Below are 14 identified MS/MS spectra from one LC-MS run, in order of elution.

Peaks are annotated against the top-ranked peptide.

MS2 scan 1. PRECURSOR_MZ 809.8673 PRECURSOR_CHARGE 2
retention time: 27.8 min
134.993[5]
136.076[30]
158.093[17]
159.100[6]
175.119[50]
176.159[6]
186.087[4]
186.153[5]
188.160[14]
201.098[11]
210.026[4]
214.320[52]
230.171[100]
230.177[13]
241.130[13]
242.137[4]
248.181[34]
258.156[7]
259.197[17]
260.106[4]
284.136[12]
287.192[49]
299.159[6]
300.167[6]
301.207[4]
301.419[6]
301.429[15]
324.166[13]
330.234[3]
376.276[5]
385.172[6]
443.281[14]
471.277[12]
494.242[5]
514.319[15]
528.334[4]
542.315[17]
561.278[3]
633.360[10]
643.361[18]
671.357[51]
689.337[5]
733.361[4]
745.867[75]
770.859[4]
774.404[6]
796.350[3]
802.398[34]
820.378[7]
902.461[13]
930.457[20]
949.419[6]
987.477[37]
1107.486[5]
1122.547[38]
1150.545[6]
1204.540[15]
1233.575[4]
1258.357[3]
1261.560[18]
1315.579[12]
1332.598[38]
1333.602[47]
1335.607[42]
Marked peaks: 175.119 = y1, 287.192 = b1, 471.277 = b3, 542.315 = b4, 671.357 = b5, 802.398 = b6, 930.457 = b7, 987.477 = b8, 1150.545 = b9, 158.093 = y1-NH3, 258.156 = y2-CH4SO, 1233.575 = b10-CH4SO, 259.197 = a1, 443.281 = a3, 514.319 = a4, 643.361 = a5, 774.404 = a6, 902.461 = a7, 1122.547 = a9, 385.172 = internal PSAE, 136.076 = Y immonium, 230.171 = intact tag
Candidates:
#1 [TMT6plex]-GPSAEMQGYM[Oxidation]M[Oxidation]R (99%)
Cleavages seen: 9 of 11; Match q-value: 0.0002

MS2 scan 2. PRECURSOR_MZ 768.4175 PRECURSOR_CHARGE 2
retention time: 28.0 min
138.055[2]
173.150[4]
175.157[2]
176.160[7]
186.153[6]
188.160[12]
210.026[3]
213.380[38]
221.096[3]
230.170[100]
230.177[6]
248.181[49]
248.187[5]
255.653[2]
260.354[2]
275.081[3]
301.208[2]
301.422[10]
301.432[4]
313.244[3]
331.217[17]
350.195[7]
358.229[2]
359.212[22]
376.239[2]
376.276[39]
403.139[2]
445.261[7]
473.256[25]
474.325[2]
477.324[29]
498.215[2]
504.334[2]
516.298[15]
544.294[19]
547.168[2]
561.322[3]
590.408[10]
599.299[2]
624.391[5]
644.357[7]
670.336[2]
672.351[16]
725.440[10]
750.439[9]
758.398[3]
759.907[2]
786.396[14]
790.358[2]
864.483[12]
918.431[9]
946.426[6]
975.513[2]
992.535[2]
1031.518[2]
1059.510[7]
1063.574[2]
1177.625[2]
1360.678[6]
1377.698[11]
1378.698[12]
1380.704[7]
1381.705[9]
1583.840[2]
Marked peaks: 376.276 = y1, 477.324 = y2, 590.408 = y3, 750.439 = y4, 864.483 = y5, 992.535 = y6, 1063.574 = y7, 1177.625 = y8, 359.212 = b1, 473.256 = b2, 544.294 = b3, 672.351 = b4, 786.396 = b5, 946.426 = b6, 1059.510 = b7, 975.513 = y6-NH3, 331.217 = a1, 445.261 = a2, 516.298 = a3, 644.357 = a4, 758.398 = a5, 918.431 = a6, 1031.518 = a7, 759.907 = p-NH3 2+, 275.081 = internal NC[Carbamidomethyl], 403.139 = internal QNC[Carbamidomethyl], 230.170 = intact tag
Candidates:
#1 [TMT6plex]-ENAQNC[Carbamidomethyl]LTK[TMT6plex] (99%)
Cleavages seen: 8 of 8; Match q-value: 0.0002

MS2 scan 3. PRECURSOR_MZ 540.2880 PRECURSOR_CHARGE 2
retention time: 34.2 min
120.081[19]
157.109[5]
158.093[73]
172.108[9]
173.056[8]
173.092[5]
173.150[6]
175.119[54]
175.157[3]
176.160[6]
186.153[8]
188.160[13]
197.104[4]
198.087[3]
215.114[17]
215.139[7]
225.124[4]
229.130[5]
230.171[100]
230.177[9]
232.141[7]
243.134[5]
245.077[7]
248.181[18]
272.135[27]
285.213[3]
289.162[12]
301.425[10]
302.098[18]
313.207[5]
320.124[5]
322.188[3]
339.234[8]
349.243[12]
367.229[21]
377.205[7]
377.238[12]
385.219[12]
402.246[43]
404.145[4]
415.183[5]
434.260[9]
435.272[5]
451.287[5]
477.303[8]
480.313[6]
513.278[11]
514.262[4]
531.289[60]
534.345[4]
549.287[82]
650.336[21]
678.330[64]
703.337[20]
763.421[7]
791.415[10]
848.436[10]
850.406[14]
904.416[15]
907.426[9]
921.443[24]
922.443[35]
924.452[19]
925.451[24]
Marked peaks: 175.119 = y1, 232.141 = y2, 289.162 = y3, 402.246 = y4, 531.289 = y5, 703.337 = y7, 377.238 = b1, 434.260 = b2, 549.287 = b3, 678.330 = b4, 791.415 = b5, 848.436 = b6, 157.109 = y1-H2O, 158.093 = y1-NH3, 215.114 = y2-NH3, 272.135 = y3-NH3, 385.219 = y4-NH3, 513.278 = y5-H2O, 514.262 = y5-NH3, 349.243 = a1, 650.336 = a4, 763.421 = a5, 173.056 = internal GD, 215.139 = internal EL-CO, 225.124 = internal EL-H2O, 243.134 = internal EL, 245.077 = internal DE, 302.098 = internal GDE, 415.183 = internal GDEL, 120.081 = F immonium, 230.171 = intact tag
Candidates:
#1 [TMT6plex]-FGDELGGR (99%)
Cleavages seen: 7 of 7; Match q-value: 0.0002

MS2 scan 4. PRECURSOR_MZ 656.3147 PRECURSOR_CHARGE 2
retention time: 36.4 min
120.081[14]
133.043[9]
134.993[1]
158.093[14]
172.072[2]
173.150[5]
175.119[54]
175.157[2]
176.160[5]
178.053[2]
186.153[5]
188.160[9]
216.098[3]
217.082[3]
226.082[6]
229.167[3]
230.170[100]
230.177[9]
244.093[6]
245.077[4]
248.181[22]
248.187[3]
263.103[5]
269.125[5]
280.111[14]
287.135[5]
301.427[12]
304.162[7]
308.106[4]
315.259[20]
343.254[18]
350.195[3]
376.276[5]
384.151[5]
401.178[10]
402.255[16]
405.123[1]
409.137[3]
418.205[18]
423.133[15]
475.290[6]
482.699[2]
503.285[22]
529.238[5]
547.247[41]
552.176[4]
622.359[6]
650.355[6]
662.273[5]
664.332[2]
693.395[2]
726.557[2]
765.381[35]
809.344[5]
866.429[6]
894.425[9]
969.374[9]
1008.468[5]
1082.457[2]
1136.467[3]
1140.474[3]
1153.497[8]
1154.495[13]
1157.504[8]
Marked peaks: 175.119 = y1, 304.162 = y2, 418.205 = y3, 547.247 = y4, 662.273 = y5, 809.344 = y6, 969.374 = y7, 343.254 = b1, 503.285 = b2, 650.355 = b3, 765.381 = b4, 894.425 = b5, 1008.468 = b6, 158.093 = y1-NH3, 287.135 = y2-NH3, 401.178 = y3-NH3, 529.238 = y4-H2O, 315.259 = a1, 475.290 = a2, 622.359 = a3, 866.429 = a5, 216.098 = internal EN-CO, 217.082 = internal DE-CO, 226.082 = internal EN-H2O, 244.093 = internal EN, 245.077 = internal DE, 263.103 = internal FD, 280.111 = internal C[Carbamidomethyl]F-CO, 308.106 = internal C[Carbamidomethyl]F, 423.133 = internal C[Carbamidomethyl]FD, 552.176 = internal C[Carbamidomethyl]FDE, 120.081 = F immonium, 133.043 = C(cam) immonium, 230.170 = intact tag
Candidates:
#1 [TMT6plex]-IC[Carbamidomethyl]FDENER (99%)
Cleavages seen: 7 of 7; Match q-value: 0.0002

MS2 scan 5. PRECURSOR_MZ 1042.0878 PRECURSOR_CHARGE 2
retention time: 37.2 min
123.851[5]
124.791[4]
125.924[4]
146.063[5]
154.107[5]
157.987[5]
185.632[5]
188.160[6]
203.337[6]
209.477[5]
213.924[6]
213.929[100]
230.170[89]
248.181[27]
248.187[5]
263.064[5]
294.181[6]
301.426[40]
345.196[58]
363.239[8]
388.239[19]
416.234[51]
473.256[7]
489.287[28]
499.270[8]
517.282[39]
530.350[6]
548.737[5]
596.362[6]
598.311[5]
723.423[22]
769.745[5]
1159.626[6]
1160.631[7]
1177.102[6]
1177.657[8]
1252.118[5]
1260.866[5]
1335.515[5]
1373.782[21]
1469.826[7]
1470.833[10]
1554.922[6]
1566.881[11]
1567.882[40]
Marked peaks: 723.423 = y4, 1469.826 = y11, 1566.881 = y12, 345.196 = b1, 416.234 = b2, 517.282 = b3, 1159.626 = y8-NH3, 499.270 = b3-H2O, 388.239 = a2, 489.287 = a3, 294.181 = internal PPV, 230.170 = intact tag, 1160.631 = y8-NH3 M+1, 1470.833 = y11 M+1
Candidates:
#1 [TMT6plex]-DATPPPVPAERPSYK[TMT6plex] (90%)
Cleavages seen: 5 of 14; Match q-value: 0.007

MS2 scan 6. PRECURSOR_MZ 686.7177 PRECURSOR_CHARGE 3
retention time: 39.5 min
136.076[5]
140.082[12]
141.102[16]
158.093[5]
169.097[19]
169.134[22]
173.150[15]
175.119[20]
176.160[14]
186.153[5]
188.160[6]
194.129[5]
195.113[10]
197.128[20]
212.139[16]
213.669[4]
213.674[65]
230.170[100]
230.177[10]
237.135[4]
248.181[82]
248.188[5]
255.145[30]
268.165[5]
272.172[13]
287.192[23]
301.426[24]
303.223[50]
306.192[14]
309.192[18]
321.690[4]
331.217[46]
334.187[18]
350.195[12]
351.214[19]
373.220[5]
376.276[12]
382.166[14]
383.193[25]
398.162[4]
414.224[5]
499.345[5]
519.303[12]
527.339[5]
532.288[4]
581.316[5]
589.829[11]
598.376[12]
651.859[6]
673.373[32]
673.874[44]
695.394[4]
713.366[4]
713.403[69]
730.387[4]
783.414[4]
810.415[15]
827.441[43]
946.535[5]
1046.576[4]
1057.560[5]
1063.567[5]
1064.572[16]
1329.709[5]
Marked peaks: 175.119 = y1, 272.172 = y2, 373.220 = y3, 730.387 = y6, 827.441 = y7, 414.224 = y7 2+, 673.373 = y12 2+, 331.217 = b1, 527.339 = b3, 598.376 = b4, 713.403 = b5, 158.093 = y1-NH3, 255.145 = y2-NH3, 713.366 = y6-NH3, 810.415 = y7-NH3, 1063.567 = y9-NH3, 532.288 = y9-NH3 2+, 695.394 = b5-H2O, 303.223 = a1, 499.345 = a3, 268.165 = internal PVA, 351.214 = internal PPR, 383.193 = internal PVAD, 519.303 = internal PAPPR, 136.076 = Y immonium, 230.170 = intact tag, 673.874 = y12 2+ M+1
Candidates:
#1 [TMT6plex]-TPVADPAPPRPPPYTPR (99%)
Cleavages seen: 9 of 16; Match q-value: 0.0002

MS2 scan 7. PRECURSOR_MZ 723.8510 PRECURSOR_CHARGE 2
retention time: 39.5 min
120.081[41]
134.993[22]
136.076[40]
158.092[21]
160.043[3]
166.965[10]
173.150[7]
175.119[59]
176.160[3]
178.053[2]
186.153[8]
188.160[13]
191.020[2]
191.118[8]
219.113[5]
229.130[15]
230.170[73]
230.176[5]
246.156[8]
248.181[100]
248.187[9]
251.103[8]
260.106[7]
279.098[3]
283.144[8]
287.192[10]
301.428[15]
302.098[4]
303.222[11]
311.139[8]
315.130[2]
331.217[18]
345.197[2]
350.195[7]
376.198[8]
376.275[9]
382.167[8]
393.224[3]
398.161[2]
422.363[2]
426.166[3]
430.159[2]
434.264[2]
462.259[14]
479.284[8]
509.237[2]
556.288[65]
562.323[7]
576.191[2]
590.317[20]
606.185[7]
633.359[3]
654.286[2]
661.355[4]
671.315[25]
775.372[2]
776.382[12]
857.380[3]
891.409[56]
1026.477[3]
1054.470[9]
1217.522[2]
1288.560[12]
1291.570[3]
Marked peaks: 175.119 = y1, 246.156 = y2, 393.224 = y3, 556.288 = y4, 671.315 = y5, 857.380 = y7, 331.217 = b1, 462.259 = b2, 590.317 = b3, 661.355 = b4, 776.382 = b5, 891.409 = b6, 1054.470 = b7, 158.092 = y1-NH3, 229.130 = y2-NH3, 376.198 = y3-NH3, 654.286 = y5-NH3, 303.222 = a1, 434.264 = a2, 562.323 = a3, 633.359 = a4, 1026.477 = a7, 191.118 = internal FA-CO, 219.113 = internal FA, 251.103 = internal DY-CO, 260.106 = internal MQ, 279.098 = internal DY, 283.144 = internal YF-CO, 302.098 = internal ADD, 311.139 = internal YF, 315.130 = internal QAD, 426.166 = internal DYF, 430.159 = internal QADD, 120.081 = F immonium, 136.076 = Y immonium, 230.170 = intact tag
Candidates:
#1 [TMT6plex]-TMQADDYFAR (99%)
Cleavages seen: 9 of 9; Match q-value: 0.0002

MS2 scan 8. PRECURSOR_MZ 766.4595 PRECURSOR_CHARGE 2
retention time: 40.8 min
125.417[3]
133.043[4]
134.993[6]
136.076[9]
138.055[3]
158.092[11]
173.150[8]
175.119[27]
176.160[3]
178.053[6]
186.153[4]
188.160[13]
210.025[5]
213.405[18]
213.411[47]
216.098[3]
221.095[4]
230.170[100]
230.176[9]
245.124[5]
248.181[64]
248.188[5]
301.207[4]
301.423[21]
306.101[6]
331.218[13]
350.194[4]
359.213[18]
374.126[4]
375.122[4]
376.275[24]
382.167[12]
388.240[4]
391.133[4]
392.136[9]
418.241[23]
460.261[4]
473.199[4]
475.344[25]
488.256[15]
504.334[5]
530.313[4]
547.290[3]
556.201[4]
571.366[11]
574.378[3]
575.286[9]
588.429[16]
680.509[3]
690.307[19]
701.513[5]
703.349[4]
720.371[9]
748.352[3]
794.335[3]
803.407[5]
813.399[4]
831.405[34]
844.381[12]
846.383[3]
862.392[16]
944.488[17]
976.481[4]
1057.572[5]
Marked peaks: 376.275 = y1, 475.344 = y2, 588.429 = y3, 701.513 = y4, 359.213 = b1, 488.256 = b2, 575.286 = b3, 703.349 = b4, 831.405 = b5, 944.488 = b6, 1057.572 = b7, 813.399 = b5-H2O, 331.218 = a1, 460.261 = a2, 547.290 = a3, 803.407 = a5, 473.199 = internal ESQQ, 230.170 = intact tag
Candidates:
#1 [TMT6plex]-EESQQLIVK[TMT6plex] (99%)
Cleavages seen: 8 of 8; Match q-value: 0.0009

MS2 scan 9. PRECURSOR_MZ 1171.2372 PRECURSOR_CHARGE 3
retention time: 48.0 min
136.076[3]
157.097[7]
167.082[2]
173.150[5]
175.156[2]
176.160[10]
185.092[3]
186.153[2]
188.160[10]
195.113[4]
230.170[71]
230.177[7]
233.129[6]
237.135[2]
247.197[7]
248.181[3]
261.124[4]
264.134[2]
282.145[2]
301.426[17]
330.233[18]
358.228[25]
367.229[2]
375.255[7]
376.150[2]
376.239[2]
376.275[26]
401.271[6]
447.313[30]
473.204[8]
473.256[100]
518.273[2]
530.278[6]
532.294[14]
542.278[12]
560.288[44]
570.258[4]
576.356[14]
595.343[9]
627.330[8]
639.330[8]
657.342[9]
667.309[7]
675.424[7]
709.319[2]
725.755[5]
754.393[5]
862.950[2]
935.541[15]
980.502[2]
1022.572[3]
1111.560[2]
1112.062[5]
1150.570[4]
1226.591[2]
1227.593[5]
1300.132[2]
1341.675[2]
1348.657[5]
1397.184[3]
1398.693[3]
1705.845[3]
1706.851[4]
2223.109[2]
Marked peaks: 376.275 = y1, 447.313 = y2, 576.356 = y3, 675.424 = y4, 935.541 = y6, 1022.572 = y7, 627.330 = y9 2+, 358.228 = b1, 473.256 = b2, 560.288 = b3, 657.342 = b4, 754.393 = b5, 1111.560 = b8, 1226.591 = b9, 542.278 = b3-H2O, 639.330 = b4-H2O, 330.233 = a1, 532.294 = a3, 157.097 = internal SP-CO, 167.082 = internal SP-H2O, 185.092 = internal SP, 195.113 = internal PP, 233.129 = internal PY-CO, 261.124 = internal PY, 264.134 = internal SPP-H2O, 282.145 = internal SPP, 376.150 = internal PYD, 473.204 = internal PPYD, 518.273 = internal TYPR, 570.258 = internal PPPYD, 667.309 = internal PPPPYD, 136.076 = Y immonium, 230.170 = intact tag
Candidates:
#1 [TMT6plex]-QDSPPPPYDTYPRPPSM[Oxidation]SC[Carbamidomethyl]ASPYVEAK[TMT6plex] (99%)
Cleavages seen: 14 of 26; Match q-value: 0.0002

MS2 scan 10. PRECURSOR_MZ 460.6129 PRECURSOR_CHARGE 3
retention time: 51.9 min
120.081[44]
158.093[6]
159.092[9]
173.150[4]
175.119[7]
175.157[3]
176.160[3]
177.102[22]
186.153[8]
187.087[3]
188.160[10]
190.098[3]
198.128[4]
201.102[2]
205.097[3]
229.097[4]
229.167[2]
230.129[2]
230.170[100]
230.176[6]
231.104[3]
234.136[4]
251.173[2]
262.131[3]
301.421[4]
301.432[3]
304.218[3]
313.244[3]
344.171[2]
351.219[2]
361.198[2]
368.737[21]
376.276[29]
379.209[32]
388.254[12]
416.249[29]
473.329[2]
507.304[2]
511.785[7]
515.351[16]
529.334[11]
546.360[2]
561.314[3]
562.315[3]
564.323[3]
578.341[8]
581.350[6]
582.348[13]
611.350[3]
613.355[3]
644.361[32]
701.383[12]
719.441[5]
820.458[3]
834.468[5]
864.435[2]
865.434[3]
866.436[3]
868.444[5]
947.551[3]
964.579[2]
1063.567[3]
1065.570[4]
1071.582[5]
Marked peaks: 376.276 = y1, 368.737 = y4 2+, 964.579 = y6, 416.249 = b1, 529.334 = b2, 644.361 = b3, 701.383 = b4, 515.351 = y2-NH3, 719.441 = y4-NH3, 834.468 = y5-NH3, 947.551 = y6-NH3, 388.254 = a1, 177.102 = internal GF-CO, 205.097 = internal GF, 361.198 = internal GFR, 120.081 = F immonium, 159.092 = W immonium, 230.170 = intact tag
Candidates:
#1 [TMT6plex]-WLDGFRK[TMT6plex] (98%)
Cleavages seen: 5 of 6; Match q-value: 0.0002

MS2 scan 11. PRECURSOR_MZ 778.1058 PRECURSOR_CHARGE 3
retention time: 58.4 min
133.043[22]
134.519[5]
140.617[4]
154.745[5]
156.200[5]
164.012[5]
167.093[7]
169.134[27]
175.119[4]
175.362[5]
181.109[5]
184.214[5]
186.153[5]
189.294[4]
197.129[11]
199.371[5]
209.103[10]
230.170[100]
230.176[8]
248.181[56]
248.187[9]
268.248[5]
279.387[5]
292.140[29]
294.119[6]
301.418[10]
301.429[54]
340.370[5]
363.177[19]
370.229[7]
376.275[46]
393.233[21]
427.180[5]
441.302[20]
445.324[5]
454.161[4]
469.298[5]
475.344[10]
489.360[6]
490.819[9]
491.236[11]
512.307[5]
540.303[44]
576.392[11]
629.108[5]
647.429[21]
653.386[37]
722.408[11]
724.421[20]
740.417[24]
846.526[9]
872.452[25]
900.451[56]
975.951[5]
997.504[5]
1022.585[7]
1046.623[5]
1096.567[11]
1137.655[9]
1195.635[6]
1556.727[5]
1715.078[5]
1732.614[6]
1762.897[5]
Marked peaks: 376.275 = y1, 475.344 = y2, 576.392 = y3, 647.429 = y4, 846.526 = y6, 1137.655 = y9, 393.233 = b1, 540.303 = b2, 653.386 = b3, 740.417 = b4, 900.451 = b5, 997.504 = b6, 1096.567 = b7, 1195.635 = b8, 1022.585 = y8-H2O, 722.408 = b4-H2O, 512.307 = a2, 872.452 = a5, 292.140 = internal PGH, 363.177 = internal PGHA, 491.236 = internal PGHAQ, 133.043 = C(cam) immonium, 230.170 = intact tag
Candidates:
#1 [TMT6plex]-YFLSC[Carbamidomethyl]PVVPGHAQATVK[TMT6plex] (99%)
Cleavages seen: 13 of 16; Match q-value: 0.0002

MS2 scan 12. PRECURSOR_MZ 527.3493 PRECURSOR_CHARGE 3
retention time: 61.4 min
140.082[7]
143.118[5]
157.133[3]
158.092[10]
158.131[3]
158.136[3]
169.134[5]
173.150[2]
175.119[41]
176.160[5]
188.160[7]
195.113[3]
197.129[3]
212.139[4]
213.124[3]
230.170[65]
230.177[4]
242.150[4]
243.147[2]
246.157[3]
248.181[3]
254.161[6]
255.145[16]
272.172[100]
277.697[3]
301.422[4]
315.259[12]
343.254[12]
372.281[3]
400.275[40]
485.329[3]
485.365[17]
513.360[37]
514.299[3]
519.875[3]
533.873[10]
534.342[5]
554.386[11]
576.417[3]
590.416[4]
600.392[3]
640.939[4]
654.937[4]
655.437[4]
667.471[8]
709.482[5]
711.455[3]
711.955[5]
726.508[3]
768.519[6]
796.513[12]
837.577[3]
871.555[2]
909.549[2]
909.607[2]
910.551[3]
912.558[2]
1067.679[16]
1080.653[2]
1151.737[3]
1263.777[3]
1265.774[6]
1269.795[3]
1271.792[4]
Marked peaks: 175.119 = y1, 272.172 = y2, 514.299 = y4, 871.555 = y5, 1067.679 = y7, 534.342 = y7 2+, 343.254 = b1, 400.275 = b2, 513.360 = b3, 709.482 = b5, 533.873 = b6 2+, 590.416 = b7 2+, 654.937 = b8 2+, 158.092 = y1-NH3, 254.161 = y2-H2O, 255.145 = y2-NH3, 315.259 = a1, 372.281 = a2, 485.365 = a3, 169.134 = internal PV-CO, 197.129 = internal PV, 554.386 = internal PVK[TMT6plex], 600.392 = internal K[TMT6plex]LE, 667.471 = internal IPVK[TMT6plex], 796.513 = internal PVK[TMT6plex]LE, 230.170 = intact tag, 655.437 = b8 2+ M+1
Candidates:
#1 [TMT6plex]-LGIPVK[TMT6plex]LEPR (99%)
Cleavages seen: 8 of 9; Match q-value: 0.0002

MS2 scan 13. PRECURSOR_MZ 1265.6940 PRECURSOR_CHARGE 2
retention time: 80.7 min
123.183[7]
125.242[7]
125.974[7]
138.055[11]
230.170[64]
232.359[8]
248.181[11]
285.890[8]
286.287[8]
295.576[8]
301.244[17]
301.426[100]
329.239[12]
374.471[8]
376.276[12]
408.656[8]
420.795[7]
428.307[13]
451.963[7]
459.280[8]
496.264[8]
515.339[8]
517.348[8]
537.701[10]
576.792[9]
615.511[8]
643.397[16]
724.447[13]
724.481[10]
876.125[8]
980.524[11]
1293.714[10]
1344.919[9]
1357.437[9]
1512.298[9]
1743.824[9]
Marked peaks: 376.276 = y1, 329.239 = b1, 428.307 = b2, 515.339 = b3, 643.397 = b4, 980.524 = b7, 1293.714 = b10, 301.244 = a1, 230.170 = intact tag
Candidates:
#1 [TMT6plex]-VVSQYSSLLSPM[Oxidation]SVNAVM[Oxidation]K[TMT6plex] (90%)
Cleavages seen: 7 of 18; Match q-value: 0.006

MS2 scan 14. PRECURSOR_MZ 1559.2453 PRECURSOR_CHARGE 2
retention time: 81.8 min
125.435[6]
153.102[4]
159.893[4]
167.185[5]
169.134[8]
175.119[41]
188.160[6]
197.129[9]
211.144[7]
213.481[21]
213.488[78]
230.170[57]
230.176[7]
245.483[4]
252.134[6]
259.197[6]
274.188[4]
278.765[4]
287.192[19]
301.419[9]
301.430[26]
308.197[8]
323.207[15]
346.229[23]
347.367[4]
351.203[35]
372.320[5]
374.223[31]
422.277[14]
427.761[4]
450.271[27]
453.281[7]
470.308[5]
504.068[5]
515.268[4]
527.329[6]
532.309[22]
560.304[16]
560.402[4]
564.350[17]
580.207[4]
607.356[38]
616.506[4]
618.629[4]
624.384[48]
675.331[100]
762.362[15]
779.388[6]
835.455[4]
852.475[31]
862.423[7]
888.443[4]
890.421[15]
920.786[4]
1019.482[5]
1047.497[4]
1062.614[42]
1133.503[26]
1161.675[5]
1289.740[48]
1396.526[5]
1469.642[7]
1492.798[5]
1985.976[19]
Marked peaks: 175.119 = y1, 274.188 = y2, 470.308 = y4, 527.329 = y5, 624.384 = y6, 852.475 = y8, 1062.614 = y10, 1161.675 = y11, 1289.740 = y13, 287.192 = b1, 374.223 = b2, 560.304 = b3, 675.331 = b4, 762.362 = b5, 890.421 = b6, 1133.503 = b8, 453.281 = y4-NH3, 607.356 = y6-NH3, 835.455 = y8-NH3, 259.197 = a1, 346.229 = a2, 532.309 = a3, 862.423 = a6, 169.134 = internal VP-CO, 197.129 = internal VP, 211.144 = internal PL, 252.134 = internal PGP, 308.197 = internal PLP, 351.203 = internal PGPV, 450.271 = internal PGPVV, 230.170 = intact tag
Candidates:
#1 [TMT6plex]-GSWDSQQDGSGYESDGAVPLPMPGPVVR (99%)
Cleavages seen: 16 of 27; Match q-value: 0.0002

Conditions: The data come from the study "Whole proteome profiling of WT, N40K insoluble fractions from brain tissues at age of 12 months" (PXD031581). Organism(s): Mus musculus. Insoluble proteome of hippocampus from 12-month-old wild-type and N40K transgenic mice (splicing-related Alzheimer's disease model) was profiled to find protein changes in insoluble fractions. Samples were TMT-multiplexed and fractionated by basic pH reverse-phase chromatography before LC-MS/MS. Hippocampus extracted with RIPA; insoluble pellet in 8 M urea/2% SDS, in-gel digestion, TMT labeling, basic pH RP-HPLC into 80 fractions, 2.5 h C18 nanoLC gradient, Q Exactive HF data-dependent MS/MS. Experimental condition: run type: fraction series; material: hippocampus; time: 12 months of age; extract: RIPA-insoluble fraction (8 M urea, 2% SDS); tmt mix: wild type and N40K transgenic; fraction: 36. Digestion enzyme: trypsin. These are HCD spectra acquired on Q Exactive HF.